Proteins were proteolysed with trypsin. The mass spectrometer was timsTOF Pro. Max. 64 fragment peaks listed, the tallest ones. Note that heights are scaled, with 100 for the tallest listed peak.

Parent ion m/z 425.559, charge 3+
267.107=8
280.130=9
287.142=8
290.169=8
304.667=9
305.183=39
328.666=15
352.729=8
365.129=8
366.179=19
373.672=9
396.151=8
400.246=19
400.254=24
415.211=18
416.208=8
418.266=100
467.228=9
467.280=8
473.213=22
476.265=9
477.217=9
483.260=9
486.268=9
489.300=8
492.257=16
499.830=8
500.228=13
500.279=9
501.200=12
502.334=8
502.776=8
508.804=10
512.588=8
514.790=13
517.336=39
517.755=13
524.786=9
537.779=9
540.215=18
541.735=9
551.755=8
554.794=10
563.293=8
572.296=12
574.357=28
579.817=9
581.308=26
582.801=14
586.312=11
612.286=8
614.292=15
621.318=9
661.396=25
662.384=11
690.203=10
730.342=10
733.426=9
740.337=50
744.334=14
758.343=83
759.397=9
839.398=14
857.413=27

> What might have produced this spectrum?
{"LSHEFSGVLTGK": 0.90}

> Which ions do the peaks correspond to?
y3: 305.183
y4: 418.266
y5: 517.336
y6: 574.357
y7: 661.396
y10^2+: 537.779
y11^2+: 581.308
b4: 467.228
b5: 614.292
b7: 758.343
b8: 857.413
y4-H2O: 400.254
y11-H2O^2+: 572.296
b7-H2O: 740.337
b8-H2O: 839.398
internal HE: 267.107

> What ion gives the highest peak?
m/z 418.266 is labelled y4, which refers to the last 4 residues (LTGK), charge 1+.

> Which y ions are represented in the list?
y3, y4, y5, y6, y7, y10 and y11.

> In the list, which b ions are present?
b4, b5, b7 and b8.

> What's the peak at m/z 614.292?
At m/z 614.292 the ion is b5, which denotes the first 5 residues (LSHEF), charge 1+.